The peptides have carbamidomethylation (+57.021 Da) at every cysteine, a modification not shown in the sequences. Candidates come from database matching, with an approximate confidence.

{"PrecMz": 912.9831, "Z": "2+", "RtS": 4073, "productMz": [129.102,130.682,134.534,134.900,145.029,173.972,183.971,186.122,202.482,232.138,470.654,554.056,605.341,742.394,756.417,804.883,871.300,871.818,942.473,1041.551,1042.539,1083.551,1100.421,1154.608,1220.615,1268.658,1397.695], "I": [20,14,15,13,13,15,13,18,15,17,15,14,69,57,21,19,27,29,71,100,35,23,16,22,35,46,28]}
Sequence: GKELENIVAEHPLYGR
Confidence: secure
Alternative assignments: none in contention
Elemental formula: C81H129N23O25; Precursor mass error: -0.7 ppm; Source protein: Isoleucine--tRNA ligase (ileS, A0ABM5LW45); Location: 289-304; Observed mass: 1823.952 Da; Residues the ladder does not order: G1-K2, E3-L4, A9-E10, P12-Y14, G15-R16
Explained peaks:
186.122 b(2)
232.138 y(2)
605.341 y(5)
742.394 y(6)
942.473 y(8)
1041.551 y(9)
1083.551 b(10)
1154.608 y(10)
1220.615 b(11)
1268.658 y(11)
1397.695 y(12)

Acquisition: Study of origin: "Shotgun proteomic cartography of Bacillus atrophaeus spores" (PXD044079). Source organism: Bacillus atrophaeus ATCC 9372. The sample: strain: ATCC 9372; material: spores; extract: SDS-PAGE single band, trypsin digest. Enzyme: trypsin. The experiment used Q Exactive HF as its mass spectrometer.